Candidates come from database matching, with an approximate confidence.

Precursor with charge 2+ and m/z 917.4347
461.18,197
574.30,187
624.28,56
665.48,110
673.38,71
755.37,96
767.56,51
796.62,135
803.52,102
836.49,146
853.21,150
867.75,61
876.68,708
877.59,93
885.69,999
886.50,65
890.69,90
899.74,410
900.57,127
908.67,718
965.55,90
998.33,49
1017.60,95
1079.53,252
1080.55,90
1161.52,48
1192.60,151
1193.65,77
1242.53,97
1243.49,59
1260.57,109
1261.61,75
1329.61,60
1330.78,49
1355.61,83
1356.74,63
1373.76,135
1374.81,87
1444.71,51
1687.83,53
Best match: EIM[Oxidation]DHLNEYVIGQEK
How sure: very strong, 99%
Formula: C79H124N20O28S; Theoretical neutral mass: 1832.8615 Da; Error: -3.6 ppm; Explained intensity: 53%; Backbone bonds with an ion: 11 of 14; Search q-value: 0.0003; Protein: ATP-dependent Clp protease ATP-binding subunit ClpX (clpX, A6QHK8); Protein positions: 66-80; Precursor neutral mass: 1832.855 Da; Stretches of unproven order: G12-K15
Peaks accounted for: y4 = 461.18; y5 = 574.30; b5-H2O = 624.28; y11(2+) = 665.48; y6 = 673.38; b6 = 755.37; y13(2+) = 796.62; y7 = 836.49; y14(2+) = 853.21; p-H2O(2+) = 908.67; y8 = 965.55; b8 = 998.33; y9 = 1079.53; y9+i = 1080.55; b9 = 1161.52; y10 = 1192.60; y10+i = 1193.65; b10-H2O = 1242.53; b10 = 1260.57; b10+i = 1261.61; y11 = 1329.61; y11+i = 1330.78; b11-H2O = 1355.61; b11 = 1373.76; b11+i = 1374.81; y12 = 1444.71

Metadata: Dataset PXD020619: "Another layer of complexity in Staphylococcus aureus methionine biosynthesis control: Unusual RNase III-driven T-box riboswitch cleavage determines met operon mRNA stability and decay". Species sampled: Staphylococcus aureus subsp. aureus str. Newman. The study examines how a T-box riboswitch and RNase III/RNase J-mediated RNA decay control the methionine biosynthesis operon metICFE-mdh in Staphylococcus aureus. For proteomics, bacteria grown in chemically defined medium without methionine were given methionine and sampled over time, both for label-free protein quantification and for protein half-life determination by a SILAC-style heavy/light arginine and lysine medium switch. The sample: strain: Newman; material: cells; medium: chemically defined medium without methionine; treatment: methionine addition after methionine deprivation; dose: 10 mM methionine; time: 60 min after methionine addition; method: Orbitrap Elite, label-free. Digestion enzyme: trypsin. The method of fragmentation was CID. Fragment tolerance: 0.5 m/z.